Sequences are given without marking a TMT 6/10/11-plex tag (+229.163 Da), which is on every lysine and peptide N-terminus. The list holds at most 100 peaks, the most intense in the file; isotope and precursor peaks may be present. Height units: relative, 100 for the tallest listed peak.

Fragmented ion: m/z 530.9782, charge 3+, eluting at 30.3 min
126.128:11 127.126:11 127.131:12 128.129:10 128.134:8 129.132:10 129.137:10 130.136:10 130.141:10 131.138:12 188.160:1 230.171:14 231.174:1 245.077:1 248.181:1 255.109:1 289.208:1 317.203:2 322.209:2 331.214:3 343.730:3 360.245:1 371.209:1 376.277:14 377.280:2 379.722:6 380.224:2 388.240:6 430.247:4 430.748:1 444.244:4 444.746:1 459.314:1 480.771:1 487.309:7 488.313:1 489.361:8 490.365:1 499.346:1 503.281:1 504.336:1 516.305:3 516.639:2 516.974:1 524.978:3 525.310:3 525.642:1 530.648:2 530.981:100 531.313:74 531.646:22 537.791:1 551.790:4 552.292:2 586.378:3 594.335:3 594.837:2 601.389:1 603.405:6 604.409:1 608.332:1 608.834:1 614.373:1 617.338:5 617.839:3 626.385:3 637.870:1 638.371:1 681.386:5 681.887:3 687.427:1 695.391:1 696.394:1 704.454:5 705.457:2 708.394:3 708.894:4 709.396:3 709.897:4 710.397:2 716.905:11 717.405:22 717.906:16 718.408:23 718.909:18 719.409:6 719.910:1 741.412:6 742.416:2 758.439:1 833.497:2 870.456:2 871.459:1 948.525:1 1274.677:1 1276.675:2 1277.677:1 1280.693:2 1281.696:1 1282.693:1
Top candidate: SAVRDETNLK, probability 99%
Observed mass: 1589.913 Da
Order not shown by the fragments: none
Peak annotations:
y1 +K	376.277
y2 +L	489.361
y3 +N	603.405
y4 +T	704.454
y5 +E	833.497
y6 +D	948.525
y9²⁺ +AVR	637.870
b1 +S	317.203
b2 +A	388.240
b3 +V	487.309
b4²⁺ +R	322.209
b5 +D	758.439
b5²⁺	379.722
b6²⁺ +E	444.244
b8²⁺ +TN	551.790
b9²⁺ +L	608.332
y3-NH3	586.378
y4-NH3	687.427
b4-NH3	626.385
b5-NH3	741.412
b5-NH3²⁺	371.209
b6-NH3	870.456
a1	289.208
a2	360.245
a3	459.314
prec-H2O³⁺	524.978
prec³⁺	530.981
internal DE	245.077
whole tag	230.171
tag reporter	126.128
tag reporter	127.126
tag reporter	127.131
tag reporter	128.129
tag reporter	128.134
tag reporter	129.132
tag reporter	129.137
tag reporter	130.136
tag reporter	130.141
tag reporter	131.138
whole tag 13C	231.174
y1 13C	377.280
b5²⁺ 13C	380.224
b6²⁺ 13C	444.746
b3 13C	488.313
y2 13C	490.365
prec-H2O³⁺ 13C	525.310
prec-H2O³⁺ 13C2	525.642
prec³⁺ 13C	531.313
prec³⁺ 13C2	531.646
b8²⁺ 13C	552.292
y3 13C	604.409
b9²⁺ 13C	608.834
y9²⁺ 13C	638.371
y4 13C	705.457
b5-NH3 13C	742.416
b6-NH3 13C	871.459

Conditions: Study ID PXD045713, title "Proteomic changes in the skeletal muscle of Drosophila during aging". The sample was taken from Drosophila melanogaster. The sample: run type: fraction series; strain: w1118; material: thorax (skeletal muscle), male; mixed conditions: age 1 week and 8 weeks; fraction: 12. The peptides come from proteins digested with trypsin. Mass spectrometer: Orbitrap Fusion. Fragmentation method: HCD.